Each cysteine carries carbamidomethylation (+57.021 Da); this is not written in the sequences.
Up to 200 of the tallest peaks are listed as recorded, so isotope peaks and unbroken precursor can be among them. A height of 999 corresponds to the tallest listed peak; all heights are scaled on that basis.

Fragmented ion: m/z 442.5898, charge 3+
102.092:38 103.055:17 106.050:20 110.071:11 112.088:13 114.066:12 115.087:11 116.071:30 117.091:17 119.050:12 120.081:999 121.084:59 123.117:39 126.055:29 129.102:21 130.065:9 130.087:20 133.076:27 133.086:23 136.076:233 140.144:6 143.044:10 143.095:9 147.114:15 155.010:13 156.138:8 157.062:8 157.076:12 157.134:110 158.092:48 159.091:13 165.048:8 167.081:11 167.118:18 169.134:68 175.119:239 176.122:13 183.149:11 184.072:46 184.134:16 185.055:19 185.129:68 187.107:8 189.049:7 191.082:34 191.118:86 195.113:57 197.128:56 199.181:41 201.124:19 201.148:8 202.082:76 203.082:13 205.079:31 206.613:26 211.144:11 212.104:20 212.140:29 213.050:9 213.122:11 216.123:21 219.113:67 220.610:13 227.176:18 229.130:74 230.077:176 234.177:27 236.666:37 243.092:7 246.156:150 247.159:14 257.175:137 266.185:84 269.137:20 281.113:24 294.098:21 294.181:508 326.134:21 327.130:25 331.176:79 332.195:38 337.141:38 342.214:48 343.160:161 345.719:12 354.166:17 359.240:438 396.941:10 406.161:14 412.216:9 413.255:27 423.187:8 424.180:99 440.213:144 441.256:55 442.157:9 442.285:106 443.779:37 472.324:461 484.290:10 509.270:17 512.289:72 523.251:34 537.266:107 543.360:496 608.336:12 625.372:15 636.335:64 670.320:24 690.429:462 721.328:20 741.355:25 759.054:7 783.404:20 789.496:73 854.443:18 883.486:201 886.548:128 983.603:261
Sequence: NDIPPVFAIIAR (possible, 50%); NDLPPVFAIIAR (possible, 50%)
Precursor neutral mass: 1324.748 Da
Assignments for the leading candidate:
- 175.12: y1
- 246.16: y2
- 359.24: y3
- 472.32: y4
- 236.67: y4 2+
- 543.36: y5
- 690.43: y6
- 345.72: y6 2+
- 789.50: y7
- 886.55: y8
- 983.60: y9
- 230.08: b2
- 343.16: b3
- 440.21: b4
- 537.27: b5
- 636.34: b6
- 783.40: b7
- 854.44: b8
- 158.09: y1-NH3
- 229.13: y2-NH3
- 342.21: y3-NH3
- 213.05: b2-NH3
- 326.13: b3-NH3
- 423.19: b4-NH3
- 202.08: a2
- 412.22: a4
- 509.27: a5
- 608.34: a6
- 157.13: int AI-CO
- 167.12: int PP-CO
- 169.13: int PV-CO
- 183.15: int IP-CO
- 185.13: int AI
- 191.12: int FA-CO
- 195.11: int PP
- 197.13: int PV
- 199.18: int II-CO
- 211.14: int IP
- 219.11: int FA
- 227.18: int II
- 294.18: int PPV
- 332.20: int FAI
- 512.29: int PPVFA
- 625.37: int PPVFAI
- 112.09: immonium R-NH3
- 120.08: immonium F
- 121.08: immonium F isotope
- 176.12: y1 isotope
- 247.16: y2 isotope

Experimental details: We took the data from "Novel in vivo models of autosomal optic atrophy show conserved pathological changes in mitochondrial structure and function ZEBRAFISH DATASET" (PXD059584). The material is from Danio rerio. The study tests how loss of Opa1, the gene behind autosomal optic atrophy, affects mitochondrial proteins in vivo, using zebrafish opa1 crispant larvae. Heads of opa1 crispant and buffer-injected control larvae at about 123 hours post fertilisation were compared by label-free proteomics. Sample conditions: material: larval heads. The peptides come from proteins digested with trypsin. Measurements were performed with Q Exactive as the instrument. The software merged each recognised isotope cluster into one peak at charge 1.